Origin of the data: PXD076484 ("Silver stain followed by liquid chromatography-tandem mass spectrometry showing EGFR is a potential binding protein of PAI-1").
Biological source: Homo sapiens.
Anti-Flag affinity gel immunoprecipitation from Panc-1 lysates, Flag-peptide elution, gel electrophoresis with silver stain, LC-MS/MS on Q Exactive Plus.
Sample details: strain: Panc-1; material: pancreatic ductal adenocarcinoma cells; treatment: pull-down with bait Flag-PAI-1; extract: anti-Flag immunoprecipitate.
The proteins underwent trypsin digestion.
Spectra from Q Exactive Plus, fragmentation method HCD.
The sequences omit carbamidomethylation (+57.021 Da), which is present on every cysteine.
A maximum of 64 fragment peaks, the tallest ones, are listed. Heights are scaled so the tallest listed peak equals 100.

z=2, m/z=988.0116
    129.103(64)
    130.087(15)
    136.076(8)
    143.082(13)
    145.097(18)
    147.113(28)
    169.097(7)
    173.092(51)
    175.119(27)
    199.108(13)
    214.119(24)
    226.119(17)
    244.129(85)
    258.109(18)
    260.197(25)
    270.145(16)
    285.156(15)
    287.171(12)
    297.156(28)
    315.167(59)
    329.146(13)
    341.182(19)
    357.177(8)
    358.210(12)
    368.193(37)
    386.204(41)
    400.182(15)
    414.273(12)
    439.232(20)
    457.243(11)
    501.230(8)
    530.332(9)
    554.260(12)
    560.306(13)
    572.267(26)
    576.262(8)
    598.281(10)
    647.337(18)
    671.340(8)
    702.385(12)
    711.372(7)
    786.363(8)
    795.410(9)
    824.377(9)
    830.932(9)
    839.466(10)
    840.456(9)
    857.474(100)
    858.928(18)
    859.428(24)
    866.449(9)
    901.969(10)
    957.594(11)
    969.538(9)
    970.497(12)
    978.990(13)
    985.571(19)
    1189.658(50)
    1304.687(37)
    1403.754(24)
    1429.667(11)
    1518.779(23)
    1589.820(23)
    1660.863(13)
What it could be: {"TAAAAADVN[+0.9840]GFKPLSGNELK": "high"}
Modified residues: deamidation on N9
Backbone bonds with an ion: 14 of 19
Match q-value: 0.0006
From protein: Isoform 2 of OTU domain-containing protein 4 (OTUD4, Q01804-5)
Location: 148-167
Protein's organism: Homo sapiens
Order not shown by the fragments: T1-A2, G10-F11, P13-L14, G16-E18
Peak labels: 129.103 -> y1-H2O, 130.087 -> y1-NH3, 143.082 -> int. AA, 145.097 -> a2, 147.113 -> y1, 173.092 -> b2, 214.119 -> int. AAA, 226.119 -> b3-H2O, 244.129 -> b3, 258.109 -> int. AAD, 260.197 -> y2, 285.156 -> int. AAAA, 287.171 -> a4, 297.156 -> b4-H2O, 315.167 -> b4, 329.146 -> int. AAAD, 357.177 -> int. NEL, 358.210 -> a5, 368.193 -> b5-H2O, 386.204 -> b5, 439.232 -> b6-H2O, 457.243 -> b6, 554.260 -> b7-H2O, 560.306 -> y5, 572.267 -> b7, 598.281 -> int. PLSGNE, 647.337 -> y6, 671.340 -> b8, 702.385 -> y13^2+, 786.363 -> b9, 795.410 -> y15^2+, 830.932 -> y16^2+, 839.466 -> y8-H2O, 857.474 -> y8, 866.449 -> y17^2+, 901.969 -> y18^2+, 985.571 -> y9, 1189.658 -> y11, 1304.687 -> y12, 1403.754 -> y13, 1518.779 -> y14, 1589.820 -> y15, 1660.863 -> y16